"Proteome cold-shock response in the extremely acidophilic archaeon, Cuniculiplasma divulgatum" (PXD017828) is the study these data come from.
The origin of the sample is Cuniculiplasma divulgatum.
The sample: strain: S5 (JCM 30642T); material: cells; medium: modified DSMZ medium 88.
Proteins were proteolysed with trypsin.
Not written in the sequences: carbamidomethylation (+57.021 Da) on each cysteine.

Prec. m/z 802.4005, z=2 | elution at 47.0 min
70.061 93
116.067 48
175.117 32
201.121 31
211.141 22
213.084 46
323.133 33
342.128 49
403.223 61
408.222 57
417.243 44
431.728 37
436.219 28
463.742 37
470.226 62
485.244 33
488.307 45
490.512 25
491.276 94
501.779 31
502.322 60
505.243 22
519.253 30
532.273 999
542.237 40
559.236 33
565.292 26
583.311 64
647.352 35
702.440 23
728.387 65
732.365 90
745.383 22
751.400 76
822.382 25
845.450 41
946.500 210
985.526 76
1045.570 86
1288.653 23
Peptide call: VSENEVTINVAEGSR (firm)
Theoretical neutral mass: 1602.7849 Da; Precursor error: +0.9 ppm; Backbone bonds with an ion: 7 of 14; Protein: HSP20 family molecular chaperone (CPM_1386, A0A1N5VHN8); Protein positions: 122-136; Species: Cuniculiplasma divulgatum
Ion assignments:
y1 175.117
y5 519.253
b5 559.236
y7 732.365
y8 845.450
y9 946.500
y10 1045.570
y12 1288.653